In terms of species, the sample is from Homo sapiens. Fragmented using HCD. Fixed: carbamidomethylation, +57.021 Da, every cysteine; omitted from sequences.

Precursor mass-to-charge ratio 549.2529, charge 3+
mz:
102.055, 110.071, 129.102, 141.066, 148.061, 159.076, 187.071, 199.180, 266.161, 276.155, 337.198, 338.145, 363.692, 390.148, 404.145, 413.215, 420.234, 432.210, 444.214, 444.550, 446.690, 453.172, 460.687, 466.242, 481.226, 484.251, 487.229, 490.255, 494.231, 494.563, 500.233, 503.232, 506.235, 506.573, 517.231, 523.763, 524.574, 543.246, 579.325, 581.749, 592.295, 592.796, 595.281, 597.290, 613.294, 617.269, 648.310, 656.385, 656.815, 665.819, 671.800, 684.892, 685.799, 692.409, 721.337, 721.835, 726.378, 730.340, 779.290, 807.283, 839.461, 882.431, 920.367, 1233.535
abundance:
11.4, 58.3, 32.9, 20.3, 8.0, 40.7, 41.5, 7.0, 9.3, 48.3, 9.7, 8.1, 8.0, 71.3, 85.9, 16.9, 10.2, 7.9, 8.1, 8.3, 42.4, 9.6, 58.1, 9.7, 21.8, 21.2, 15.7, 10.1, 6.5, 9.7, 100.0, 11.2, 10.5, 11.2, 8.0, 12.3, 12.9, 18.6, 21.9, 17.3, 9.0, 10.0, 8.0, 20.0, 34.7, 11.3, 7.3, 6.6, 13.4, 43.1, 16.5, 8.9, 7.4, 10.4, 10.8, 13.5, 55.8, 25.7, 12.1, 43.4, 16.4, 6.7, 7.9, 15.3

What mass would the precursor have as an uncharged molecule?
The neutral mass is 1644.737 Da, from (m/z − 1.00728) × 3.

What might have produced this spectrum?
  GEEHCGHLIEAHKE - confident, 99%

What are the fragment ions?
{"b7^2": 404.145, "imm H": 110.071, "b8^2": 460.687, "y6": 726.378, "y2": 276.155, "b7": 807.283, "y11^2": 665.819, "b2": 187.071, "a2": 159.076, "y5": 613.294, "y12^2": 730.340, "y4": 484.251, "y10^2": 597.290, "prec-H2O^3": 543.246, "b10^2": 581.749, "y3": 413.215, "y7": 839.461, "y12^3": 487.229, "b11": 1233.535, "y12-H2O^2 13C": 721.835, "y11-H2O^2": 656.815, "a7": 779.290, "imm E": 102.055, "b11^2": 617.269, "y12-H2O^2": 721.337, "y7^2": 420.234, "y4-H2O": 466.242, "internal AHK": 337.198, "b4": 453.172, "internal HK": 266.161, "y11^3 13C": 444.550, "y11^3": 444.214, "internal EAH": 338.145, "y5-H2O": 595.281, "b9^2": 517.231, "y1": 148.061, "y6^2": 363.692, "b8": 920.367, "b12^2": 685.799}